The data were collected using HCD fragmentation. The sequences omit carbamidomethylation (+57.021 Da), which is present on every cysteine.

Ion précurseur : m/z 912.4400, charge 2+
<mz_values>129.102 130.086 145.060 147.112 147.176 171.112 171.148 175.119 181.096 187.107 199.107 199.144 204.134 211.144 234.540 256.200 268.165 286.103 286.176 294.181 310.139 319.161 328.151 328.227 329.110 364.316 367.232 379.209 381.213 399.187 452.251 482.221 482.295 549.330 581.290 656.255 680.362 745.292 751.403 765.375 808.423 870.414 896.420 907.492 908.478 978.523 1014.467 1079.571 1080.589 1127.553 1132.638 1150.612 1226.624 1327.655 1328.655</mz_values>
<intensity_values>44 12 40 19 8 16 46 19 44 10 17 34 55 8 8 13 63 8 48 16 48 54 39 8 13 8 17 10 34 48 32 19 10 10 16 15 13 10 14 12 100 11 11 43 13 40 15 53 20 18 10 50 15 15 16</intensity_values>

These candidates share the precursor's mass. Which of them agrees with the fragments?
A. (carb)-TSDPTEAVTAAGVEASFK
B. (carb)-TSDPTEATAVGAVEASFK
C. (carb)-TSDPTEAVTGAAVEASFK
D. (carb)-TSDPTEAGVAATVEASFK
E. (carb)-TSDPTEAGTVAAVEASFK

Option B. Series b and y, matched ions: 11 for A, 14 for B, 11 for C, 10 for D and 11 for E.

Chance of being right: 0.99
Labelled peaks:
  808.423 y_8
  1079.571 y_11
  1150.612 y_12
  399.187 int(PTEA)
  310.139 int(PTE-H2O)
  129.102 y_1-H2O
  907.492 y_9
  145.060 b_1
  978.523 y_10
  328.151 int(PTE)
  381.213 y_3
  452.251 y_4
  147.112 y_1
  294.181 y_2
  581.290 y_5
  656.255 b_6-H2O
  751.403 y_7
  329.110 b_3-H2O
  680.362 y_6
  130.086 y_1-NH3
  745.292 b_7